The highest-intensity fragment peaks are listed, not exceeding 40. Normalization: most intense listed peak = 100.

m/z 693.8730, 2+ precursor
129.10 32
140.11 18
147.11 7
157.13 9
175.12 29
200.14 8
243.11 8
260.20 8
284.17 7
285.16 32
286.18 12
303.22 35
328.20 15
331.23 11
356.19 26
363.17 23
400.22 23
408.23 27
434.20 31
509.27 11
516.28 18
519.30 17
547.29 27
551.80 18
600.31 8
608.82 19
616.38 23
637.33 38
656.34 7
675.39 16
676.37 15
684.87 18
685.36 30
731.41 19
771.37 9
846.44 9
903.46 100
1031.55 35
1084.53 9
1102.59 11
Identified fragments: 175.12 y1; 303.22 y2; 616.38 y5; 731.41 y6; 846.44 y7; 903.46 y8; 1031.55 y9; 516.28 y9++; 1102.59 y10; 551.80 y10++; 608.82 y11++; 637.33 y12++; 285.16 b3; 356.19 b4; 656.34 b7; 771.37 b8; 1084.53 b11; 600.31 y11-NH3++; 328.20 a4; 684.87 precursor-H2O++; 685.36 precursor-NH3++; 200.14 int(AK); 243.11 int(GNA)
Likeliest peptide: IGNAKGDDALEKR (prob. 99%)
Calculated monoisotopic mass: 1385.7263 Da; Intensity explained: 64%; Bonds covered: 10 of 12; Protein: Phosphoserine aminotransferase (PSAT1, Q9Y617); Protein's organism: Homo sapiens; Precursor neutral mass: 1385.731 Da; Stretches of unproven order: A9-E11

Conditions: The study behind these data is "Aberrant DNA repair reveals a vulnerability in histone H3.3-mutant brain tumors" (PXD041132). The sample originates from Homo sapiens. Experimental condition: strain: U2OS; material: cells (histone gel bands from total extract). Proteolysis: trypsin. MS2 spectra: HCD, acquired on Q Exactive HF.